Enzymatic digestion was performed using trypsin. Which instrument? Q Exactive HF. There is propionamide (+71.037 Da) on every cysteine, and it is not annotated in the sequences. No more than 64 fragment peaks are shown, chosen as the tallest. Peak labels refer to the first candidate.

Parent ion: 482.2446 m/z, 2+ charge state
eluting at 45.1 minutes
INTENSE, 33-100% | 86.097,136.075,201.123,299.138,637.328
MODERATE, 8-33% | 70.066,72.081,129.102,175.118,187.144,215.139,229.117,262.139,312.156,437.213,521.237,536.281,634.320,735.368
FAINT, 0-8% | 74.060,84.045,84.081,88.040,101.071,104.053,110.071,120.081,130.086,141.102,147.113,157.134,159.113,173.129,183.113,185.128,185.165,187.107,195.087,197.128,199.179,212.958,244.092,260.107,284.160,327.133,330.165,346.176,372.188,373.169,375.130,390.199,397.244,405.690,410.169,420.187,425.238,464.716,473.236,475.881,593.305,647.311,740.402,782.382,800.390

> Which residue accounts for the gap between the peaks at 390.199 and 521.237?
The gap amounts to 131.038; the matching residue is methionine (M) at residue mass 131.040.

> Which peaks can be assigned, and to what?
T immonium at 74.060, Q-NH3 immonium at 84.045, K-NH3 immonium at 84.081, L/I immonium at 86.097, a1+ at 88.040, Q immonium at 101.071, M immonium at 104.053, y1-H2O+ at 129.102, y1-NH3+ at 130.086, y1+ at 147.113, int(LT-CO) at 187.144, int(LT-H2O) at 197.128, a2+ at 201.123, int(LT) at 215.139, b2+ at 229.117, int(QD) at 244.092, int(MQ) at 260.107, y2+ at 262.139, b3-H2O+ at 312.156, b3+ at 330.165, int(TLM) at 346.176, y3-H2O+ at 372.188, y3-NH3+ at 373.169, int(MQD) at 375.130, y3+ at 390.199, b4-H2O+ at 425.238, p-H2O++ at 473.236, y4+ at 521.237, y5+ at 634.320, y6+ at 735.368

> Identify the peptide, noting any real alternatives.
DLTLMQDK [high, 99%]
Looks chimeric with: YYTVFDR (2+), giving y1+ at 175.118, b2+ at 327.133, y3+ at 437.213, y4+ at 536.281, y5+ at 637.328, y6+ at 800.390